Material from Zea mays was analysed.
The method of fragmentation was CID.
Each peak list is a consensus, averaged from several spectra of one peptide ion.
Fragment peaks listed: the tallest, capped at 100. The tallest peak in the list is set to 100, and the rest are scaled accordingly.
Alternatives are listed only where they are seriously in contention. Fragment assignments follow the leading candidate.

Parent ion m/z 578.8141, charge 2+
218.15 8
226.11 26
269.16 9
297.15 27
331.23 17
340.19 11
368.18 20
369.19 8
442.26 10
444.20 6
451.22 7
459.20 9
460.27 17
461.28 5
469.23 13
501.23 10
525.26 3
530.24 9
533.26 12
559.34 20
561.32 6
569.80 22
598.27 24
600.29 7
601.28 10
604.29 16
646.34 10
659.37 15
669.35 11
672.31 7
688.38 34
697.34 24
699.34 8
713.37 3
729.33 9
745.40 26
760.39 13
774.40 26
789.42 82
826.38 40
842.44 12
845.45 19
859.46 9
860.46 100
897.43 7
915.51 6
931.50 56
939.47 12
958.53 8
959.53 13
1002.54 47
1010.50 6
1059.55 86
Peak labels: 218.15 = y2, 331.23 = y3, 460.27 = y4, 559.34 = y5, 688.38 = y6, 789.42 = y7, 860.46 = y8, 931.50 = y9, 1002.54 = y10, 1059.55 = y11, 226.11 = b3, 297.15 = b4, 368.18 = b5, 469.23 = b6, 598.27 = b7, 697.34 = b8, 826.38 = b9, 939.47 = b10, 1010.50 = b11, 442.26 = y4-H2O, 842.44 = y8-H2O, 451.22 = b6-H2O, 269.16 = a4, 340.19 = a5, 669.35 = a8, 569.80 = parent-H2O^2+, 459.20 = TEVE internal, 369.19 = b5 M+1, 461.28 = y4 M+1
Proposed peptide: PGAAATEVELAK
Confidence in the match: 0.99
Modified residues: none
Chemical formula: C50H85N13O18
Explained intensity: 75%
Bonds covered: 11 of 11
Order taken from the database: none